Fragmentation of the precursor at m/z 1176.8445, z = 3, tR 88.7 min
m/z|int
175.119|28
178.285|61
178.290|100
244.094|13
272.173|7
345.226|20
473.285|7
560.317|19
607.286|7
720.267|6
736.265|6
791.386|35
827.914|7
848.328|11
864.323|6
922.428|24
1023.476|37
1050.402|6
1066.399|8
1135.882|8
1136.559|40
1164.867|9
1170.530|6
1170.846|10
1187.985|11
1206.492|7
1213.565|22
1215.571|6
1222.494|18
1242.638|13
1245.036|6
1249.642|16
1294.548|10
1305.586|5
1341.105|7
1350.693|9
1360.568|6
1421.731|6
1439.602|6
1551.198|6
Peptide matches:
  GSMEEWQAM[Oxidation]GVMNYEMESATLLTMC[Carbamidomethyl]ASQGLR selected as M+1 (possible, 50%)
  GSMEEWQAM[Oxidation]GVMN[Deamidated]YEMESATLLTMC[Carbamidomethyl]ASQGLR (unlikely, 25%)
Deamidation and a 13C precursor both add about 1 Da.
Observed mass: 3527.512 Da (M+1 peak)
Peak identities, assuming the first: 175.119 is y1, 345.226 is y3, 473.285 is y4, 560.317 is y5, 720.267 is b6, 791.386 is y7, 848.328 is b7, 922.428 is y8, 1023.476 is y9, 1066.399 is b9, 1136.559 is y10, 1170.846 is prec-NH3+++, 1222.494 is b11, 1249.642 is y11, 1350.693 is y12, 1421.731 is y13

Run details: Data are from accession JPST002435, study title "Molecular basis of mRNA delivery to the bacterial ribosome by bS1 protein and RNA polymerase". Material from Escherichia coli was analysed. Sample details: fraction: peptide SEC fraction 6. Protease: trypsin. Setup: Orbitrap Fusion Lumos, HCD.